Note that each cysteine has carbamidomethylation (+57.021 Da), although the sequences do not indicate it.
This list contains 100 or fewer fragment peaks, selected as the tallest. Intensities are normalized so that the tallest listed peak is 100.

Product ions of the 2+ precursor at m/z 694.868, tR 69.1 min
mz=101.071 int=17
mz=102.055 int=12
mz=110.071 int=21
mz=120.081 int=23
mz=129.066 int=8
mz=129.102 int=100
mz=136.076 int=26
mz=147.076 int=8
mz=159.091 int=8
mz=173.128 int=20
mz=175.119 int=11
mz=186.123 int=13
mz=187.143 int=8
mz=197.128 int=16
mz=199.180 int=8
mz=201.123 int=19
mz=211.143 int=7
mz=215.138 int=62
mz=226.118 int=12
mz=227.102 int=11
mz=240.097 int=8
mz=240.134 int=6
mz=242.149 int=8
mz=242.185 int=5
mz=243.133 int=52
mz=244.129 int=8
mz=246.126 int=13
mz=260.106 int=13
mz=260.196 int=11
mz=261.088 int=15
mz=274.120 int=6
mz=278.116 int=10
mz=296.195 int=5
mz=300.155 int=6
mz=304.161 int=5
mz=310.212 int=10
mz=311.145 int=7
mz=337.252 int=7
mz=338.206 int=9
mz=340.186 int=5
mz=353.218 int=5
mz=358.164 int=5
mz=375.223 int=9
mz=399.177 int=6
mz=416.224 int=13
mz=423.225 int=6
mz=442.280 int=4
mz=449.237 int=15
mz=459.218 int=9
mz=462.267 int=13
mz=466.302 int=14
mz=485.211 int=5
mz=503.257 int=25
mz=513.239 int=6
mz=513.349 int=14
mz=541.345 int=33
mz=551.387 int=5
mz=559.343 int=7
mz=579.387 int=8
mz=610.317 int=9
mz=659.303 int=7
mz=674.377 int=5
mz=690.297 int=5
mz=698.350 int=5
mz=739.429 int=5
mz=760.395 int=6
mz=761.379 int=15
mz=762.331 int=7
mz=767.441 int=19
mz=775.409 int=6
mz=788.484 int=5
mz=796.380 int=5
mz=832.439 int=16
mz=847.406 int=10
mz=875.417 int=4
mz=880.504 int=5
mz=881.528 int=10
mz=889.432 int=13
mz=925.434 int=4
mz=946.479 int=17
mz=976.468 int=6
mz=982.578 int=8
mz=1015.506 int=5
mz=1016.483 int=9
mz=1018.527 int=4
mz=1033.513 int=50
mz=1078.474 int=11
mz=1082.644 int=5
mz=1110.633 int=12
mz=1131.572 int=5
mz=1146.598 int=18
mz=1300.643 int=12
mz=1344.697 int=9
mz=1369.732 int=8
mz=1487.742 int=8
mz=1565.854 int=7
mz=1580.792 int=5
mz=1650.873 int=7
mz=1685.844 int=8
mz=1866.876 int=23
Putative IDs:
  ELISNASDALDKI - near certain, 99%
Chemical formula: C59H101N15O23 | Bonds covered: 8 of 12 | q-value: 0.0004 | Observed mass: 1387.721 Da | Order taken from the database: E1-L2, A6-S7, A9-L10, K12-I13
Peak labels:
260.196 y2
375.223 y3
559.343 y5
674.377 y6
832.439 y8
946.479 y9
1033.513 y10
1146.598 y11
243.133 b2
242.185 y2-H2O
1015.506 y10-H2O
1016.483 y10-NH3
338.206 b3-H2O
610.317 b6-H2O
102.055 a1
215.138 a2
300.155 internal DAL

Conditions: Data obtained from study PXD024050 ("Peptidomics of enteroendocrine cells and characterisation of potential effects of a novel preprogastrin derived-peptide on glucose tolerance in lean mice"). Organism of origin: Mus musculus. Sample preparation did not include digestion with a protease. What were the spectra measured on? Q Exactive.